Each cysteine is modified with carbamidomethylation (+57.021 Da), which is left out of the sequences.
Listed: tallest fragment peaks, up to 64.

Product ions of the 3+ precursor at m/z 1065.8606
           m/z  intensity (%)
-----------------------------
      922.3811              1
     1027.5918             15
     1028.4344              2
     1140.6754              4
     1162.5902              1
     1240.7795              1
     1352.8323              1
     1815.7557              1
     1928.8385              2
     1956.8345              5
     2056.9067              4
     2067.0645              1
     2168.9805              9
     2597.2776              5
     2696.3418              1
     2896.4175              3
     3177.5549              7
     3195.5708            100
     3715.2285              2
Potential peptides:
* LADEAVCIGEAPSNQSYLVIPNVLSAAISR and a calcium ion in place of two protons (+37.947 Da), position not fixed by the fragments - 40%
Neutral mass: 3194.560 Da
Labelled peaks:
1027.5918,y10
1140.6754,y11
1162.5902,y22(2+)
1352.8323,y13
1928.8385,a18
1956.8345,b18
2168.9805,b20
2597.2776,y24
2696.3418,y25
2896.4175,y27
3195.5708,prec

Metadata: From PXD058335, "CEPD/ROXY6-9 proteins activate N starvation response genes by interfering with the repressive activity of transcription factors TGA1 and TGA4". Source organism: Arabidopsis thaliana. Experimental condition: strain: Col-0; material: root; treatment: biotin 150 µM, 1 h; extract: streptavidin pull-down of biotinylated proteins. For digestion, trypsin was used. Instrument | Q Exactive HF. Multiply charged fragments may be listed at their singly charged m/z, since the data were charge-deconvoluted.